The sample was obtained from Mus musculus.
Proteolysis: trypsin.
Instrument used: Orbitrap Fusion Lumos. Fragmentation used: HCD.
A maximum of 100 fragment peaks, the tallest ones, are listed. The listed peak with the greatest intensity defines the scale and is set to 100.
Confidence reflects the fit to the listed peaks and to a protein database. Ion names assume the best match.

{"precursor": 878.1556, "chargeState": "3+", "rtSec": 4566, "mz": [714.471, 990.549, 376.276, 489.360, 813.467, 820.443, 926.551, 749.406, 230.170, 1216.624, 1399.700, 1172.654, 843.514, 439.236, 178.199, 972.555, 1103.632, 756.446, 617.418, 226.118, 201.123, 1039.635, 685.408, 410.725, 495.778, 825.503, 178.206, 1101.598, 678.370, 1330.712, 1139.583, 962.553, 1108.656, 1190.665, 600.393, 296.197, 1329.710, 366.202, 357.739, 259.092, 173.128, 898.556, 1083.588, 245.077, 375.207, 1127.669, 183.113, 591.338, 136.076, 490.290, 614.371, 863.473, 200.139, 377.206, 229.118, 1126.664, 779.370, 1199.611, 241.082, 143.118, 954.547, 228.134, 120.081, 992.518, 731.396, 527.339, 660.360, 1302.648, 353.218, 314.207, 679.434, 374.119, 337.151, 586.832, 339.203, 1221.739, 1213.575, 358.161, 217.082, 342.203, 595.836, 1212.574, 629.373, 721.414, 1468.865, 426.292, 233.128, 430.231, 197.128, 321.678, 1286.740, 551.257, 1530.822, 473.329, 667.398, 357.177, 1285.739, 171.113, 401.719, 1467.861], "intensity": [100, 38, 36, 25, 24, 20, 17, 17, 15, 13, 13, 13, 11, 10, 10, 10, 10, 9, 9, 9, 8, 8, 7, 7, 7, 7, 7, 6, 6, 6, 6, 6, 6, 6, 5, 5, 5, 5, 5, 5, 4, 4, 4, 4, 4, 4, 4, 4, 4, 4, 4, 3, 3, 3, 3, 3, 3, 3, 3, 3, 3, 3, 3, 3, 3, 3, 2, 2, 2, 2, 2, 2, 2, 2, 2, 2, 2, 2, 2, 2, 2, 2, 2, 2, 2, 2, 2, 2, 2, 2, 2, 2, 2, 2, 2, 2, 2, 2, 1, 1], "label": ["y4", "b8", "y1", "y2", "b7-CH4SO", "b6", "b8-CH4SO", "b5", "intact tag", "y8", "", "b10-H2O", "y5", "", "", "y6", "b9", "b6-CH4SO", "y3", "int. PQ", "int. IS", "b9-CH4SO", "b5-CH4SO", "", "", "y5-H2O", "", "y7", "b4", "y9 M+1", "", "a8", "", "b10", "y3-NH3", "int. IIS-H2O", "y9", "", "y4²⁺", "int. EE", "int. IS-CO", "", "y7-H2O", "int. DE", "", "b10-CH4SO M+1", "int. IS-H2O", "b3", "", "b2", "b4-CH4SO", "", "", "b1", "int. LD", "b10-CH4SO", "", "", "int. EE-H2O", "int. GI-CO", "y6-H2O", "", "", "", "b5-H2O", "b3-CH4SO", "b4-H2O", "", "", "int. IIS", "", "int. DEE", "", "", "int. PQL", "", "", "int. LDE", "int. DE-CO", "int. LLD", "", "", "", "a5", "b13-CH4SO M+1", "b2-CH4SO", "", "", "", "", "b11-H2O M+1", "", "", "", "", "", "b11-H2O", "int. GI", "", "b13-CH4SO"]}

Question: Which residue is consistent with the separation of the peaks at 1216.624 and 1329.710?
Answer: That is a gap of 113.086, so it matches leucine or isoleucine (L/I) (residue mass 113.084).

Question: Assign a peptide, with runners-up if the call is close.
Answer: (+229.16)-M(+15.99)ITSAAGIISLLDEEEPQLK(+229.16) (99%)